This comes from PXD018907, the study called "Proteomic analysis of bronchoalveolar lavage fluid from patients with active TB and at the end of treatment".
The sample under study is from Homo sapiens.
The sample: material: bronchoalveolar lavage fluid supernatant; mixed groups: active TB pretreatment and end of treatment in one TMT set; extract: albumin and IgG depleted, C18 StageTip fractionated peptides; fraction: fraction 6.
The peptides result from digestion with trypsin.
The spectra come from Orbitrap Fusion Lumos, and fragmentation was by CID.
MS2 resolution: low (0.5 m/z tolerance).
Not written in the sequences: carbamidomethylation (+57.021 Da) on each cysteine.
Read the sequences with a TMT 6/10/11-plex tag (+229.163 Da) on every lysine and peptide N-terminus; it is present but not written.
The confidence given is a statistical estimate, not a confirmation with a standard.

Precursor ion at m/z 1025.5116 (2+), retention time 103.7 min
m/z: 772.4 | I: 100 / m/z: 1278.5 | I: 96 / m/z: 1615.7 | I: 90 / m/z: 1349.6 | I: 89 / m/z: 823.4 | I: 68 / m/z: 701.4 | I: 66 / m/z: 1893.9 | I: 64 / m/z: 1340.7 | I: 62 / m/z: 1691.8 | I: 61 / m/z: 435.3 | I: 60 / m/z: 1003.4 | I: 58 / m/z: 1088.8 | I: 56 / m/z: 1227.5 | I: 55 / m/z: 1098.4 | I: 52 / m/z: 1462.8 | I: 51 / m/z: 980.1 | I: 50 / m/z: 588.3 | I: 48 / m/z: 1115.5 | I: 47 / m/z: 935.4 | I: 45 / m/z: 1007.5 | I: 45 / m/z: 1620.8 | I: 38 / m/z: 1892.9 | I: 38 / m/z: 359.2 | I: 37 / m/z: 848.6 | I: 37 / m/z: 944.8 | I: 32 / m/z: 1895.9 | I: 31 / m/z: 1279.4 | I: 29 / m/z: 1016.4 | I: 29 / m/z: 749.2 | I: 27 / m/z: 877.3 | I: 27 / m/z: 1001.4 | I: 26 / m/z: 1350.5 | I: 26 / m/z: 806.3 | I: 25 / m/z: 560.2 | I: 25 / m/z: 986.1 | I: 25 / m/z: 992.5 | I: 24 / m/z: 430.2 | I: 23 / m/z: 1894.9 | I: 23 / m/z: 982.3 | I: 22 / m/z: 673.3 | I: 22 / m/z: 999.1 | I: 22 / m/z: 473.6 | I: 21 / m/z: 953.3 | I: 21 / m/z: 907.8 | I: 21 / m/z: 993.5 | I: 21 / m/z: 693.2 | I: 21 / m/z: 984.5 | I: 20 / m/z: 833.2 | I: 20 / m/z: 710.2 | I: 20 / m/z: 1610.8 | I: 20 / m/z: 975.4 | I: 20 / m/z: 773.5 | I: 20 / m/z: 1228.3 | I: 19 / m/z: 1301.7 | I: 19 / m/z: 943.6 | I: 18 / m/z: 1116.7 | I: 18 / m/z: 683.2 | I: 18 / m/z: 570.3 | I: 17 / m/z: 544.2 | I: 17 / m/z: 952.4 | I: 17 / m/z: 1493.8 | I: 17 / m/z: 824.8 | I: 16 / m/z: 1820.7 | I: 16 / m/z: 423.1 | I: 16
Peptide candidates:
#1 EAGTLAYYEICDFLR, 0.99
Elemental formula: C90[13C]4H141N20[15N]O28S | Mass error: +0.3 ppm | Explained intensity: 56% | Cleavages seen: 10 of 14 | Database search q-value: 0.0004 | Source protein: Chitinase-3-like protein 1 (CHI3L1, P36222) | Location: 290-304 | Precursor neutral mass: 2049.009 Da | Order taken from the database: G3-T4, C11-D12, F13-R15
Annotated peaks: 359.2 b1, 430.2 b2, 435.3 y3, 570.3 b4-18, 588.3 b4, 673.3 a5, 693.2 y5-17, 701.4 b5, 710.2 y5, 772.4 b6, 773.5 b6 iso1, 806.3 y6-17, 823.4 y6, 935.4 b7, 952.4 y7, 1016.4 precursor-18^2+, 1115.5 y8, 1116.7 y8 iso1, 1227.5 b9, 1278.5 y9, 1279.4 y9 iso1, 1340.7 b10, 1349.6 y10, 1350.5 y10 iso1, 1462.8 y11, 1615.7 b12, 1620.8 y13, 1691.8 y14